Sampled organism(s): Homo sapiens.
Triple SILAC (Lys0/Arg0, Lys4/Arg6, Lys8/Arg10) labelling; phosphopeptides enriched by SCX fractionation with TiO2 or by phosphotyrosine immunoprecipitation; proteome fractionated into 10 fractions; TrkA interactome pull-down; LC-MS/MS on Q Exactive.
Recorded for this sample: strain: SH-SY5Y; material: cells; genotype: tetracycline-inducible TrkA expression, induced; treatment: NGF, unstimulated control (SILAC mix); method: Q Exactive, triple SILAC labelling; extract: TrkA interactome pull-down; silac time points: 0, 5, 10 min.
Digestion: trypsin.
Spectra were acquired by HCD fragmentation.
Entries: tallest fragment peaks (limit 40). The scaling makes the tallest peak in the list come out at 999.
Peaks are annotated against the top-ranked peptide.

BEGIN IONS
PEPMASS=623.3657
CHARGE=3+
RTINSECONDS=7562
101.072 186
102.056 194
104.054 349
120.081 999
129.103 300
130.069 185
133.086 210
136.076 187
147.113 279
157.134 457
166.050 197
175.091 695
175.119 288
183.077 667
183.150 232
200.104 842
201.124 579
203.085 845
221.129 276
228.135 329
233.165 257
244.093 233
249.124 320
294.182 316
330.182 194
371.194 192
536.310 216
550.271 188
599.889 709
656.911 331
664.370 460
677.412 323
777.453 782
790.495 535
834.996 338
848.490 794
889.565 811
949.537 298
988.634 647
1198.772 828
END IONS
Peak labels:
- 175.12: y1
- 677.41: y5
- 790.50: y6
- 889.57: y7
- 988.63: y8
- 1198.77: y10
- 599.89: y10++
- 656.91: y11++
- 835.00: y14++
- 200.10: b2
- 183.08: b2-NH3
- 228.14: internal NL
- 244.09: internal EN
- 101.07: Q immonium
- 102.06: E immonium
- 120.08: F immonium
Top candidate: AQENLNPLVVLNLFKR
Match confidence: confident, 99%
Modified residues: none
Calculated mass: 1867.0680 Da
Error: +3.9 ppm
Cleavages seen: 8 of 15
From protein: DNA-directed RNA polymerase III subunit RPC1 (POLR3A, O14802)
Position in protein: 214-229
Neutral mass: 1867.075 Da